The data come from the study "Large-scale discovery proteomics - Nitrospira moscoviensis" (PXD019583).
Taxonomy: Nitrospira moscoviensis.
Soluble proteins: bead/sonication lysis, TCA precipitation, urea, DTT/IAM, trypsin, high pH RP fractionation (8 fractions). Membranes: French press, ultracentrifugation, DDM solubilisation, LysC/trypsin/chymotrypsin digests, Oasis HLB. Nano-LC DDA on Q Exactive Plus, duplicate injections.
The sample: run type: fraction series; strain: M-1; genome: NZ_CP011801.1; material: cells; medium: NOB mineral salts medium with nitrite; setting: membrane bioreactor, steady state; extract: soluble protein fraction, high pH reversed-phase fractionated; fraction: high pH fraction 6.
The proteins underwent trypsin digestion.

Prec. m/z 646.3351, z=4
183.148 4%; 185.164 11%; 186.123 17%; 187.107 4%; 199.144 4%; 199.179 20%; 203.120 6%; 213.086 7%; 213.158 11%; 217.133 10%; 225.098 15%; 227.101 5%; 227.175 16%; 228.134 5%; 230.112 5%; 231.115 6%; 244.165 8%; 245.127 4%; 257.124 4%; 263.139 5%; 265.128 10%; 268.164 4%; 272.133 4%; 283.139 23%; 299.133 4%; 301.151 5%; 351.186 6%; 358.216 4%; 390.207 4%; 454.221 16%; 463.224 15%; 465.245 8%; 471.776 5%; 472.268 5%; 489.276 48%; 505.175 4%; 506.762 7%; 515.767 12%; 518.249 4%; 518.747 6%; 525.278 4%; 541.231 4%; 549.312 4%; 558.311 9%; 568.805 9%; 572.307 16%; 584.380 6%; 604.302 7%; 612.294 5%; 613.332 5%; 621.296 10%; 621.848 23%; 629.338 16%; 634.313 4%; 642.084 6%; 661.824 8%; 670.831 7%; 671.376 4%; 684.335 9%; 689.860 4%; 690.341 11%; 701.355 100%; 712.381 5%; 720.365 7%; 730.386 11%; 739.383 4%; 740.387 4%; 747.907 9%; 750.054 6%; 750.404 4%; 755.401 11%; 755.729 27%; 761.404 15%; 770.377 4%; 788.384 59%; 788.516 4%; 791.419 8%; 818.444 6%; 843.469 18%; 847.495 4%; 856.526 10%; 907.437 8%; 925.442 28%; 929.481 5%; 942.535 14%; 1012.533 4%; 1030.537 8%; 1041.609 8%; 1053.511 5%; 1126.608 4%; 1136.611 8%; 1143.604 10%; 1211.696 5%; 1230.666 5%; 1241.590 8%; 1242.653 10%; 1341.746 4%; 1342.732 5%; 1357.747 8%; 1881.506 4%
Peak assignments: {"390.207": "y3", "489.276": "y4", "604.302": "y5", "701.355": "y6", "788.384": "y7", "925.442": "y8", "463.224": "y8++", "1053.511": "y9", "1241.590": "y11", "621.296": "y11++", "670.831": "y12++", "720.365": "y13++", "761.404": "y20+++", "301.151": "b3", "351.186": "b6++", "929.481": "b8", "465.245": "b8++", "1030.537": "b9", "515.767": "b9++", "1143.604": "b10", "572.307": "b10++", "621.848": "b11++", "1341.746": "b12", "671.376": "b12++", "272.133": "y2-NH3", "770.377": "y7-H2O", "907.437": "y8-H2O", "454.221": "y8-H2O++", "518.249": "y9-H2O++", "518.747": "y9-NH3++", "612.294": "y11-H2O++", "661.824": "y12-H2O++", "283.139": "b3-H2O", "684.335": "b6-NH3", "1012.533": "b9-H2O", "506.762": "b9-H2O++", "613.332": "b11-NH3++", "642.084": "p-NH3++++", "185.164": "IV-CO internal", "186.123": "GK internal", "187.107": "VS internal", "199.144": "VV internal", "213.086": "PD internal", "213.158": "IV internal", "217.133": "PF-CO internal", "225.098": "HS internal", "230.112": "TQ internal", "245.127": "PF internal", "629.338": "PFRID internal", "730.386": "PFRIDT internal"}
ID: N[+0.9840]GKPFRIDTIVVSTQHSPDVTNR
Posterior probability: 95%
Not ruled out: -
Modified residues: deamidation on N1
Monoisotopic mass: 2581.3249 Da
Share of listed intensity explained: 64%
Bond coverage: 14 of 22
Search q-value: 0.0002
Observed mass: 2581.311 Da
Order not fixed by the main ion series: N1-K3, P4-R6, I7-D8, S13-T14, T21-R23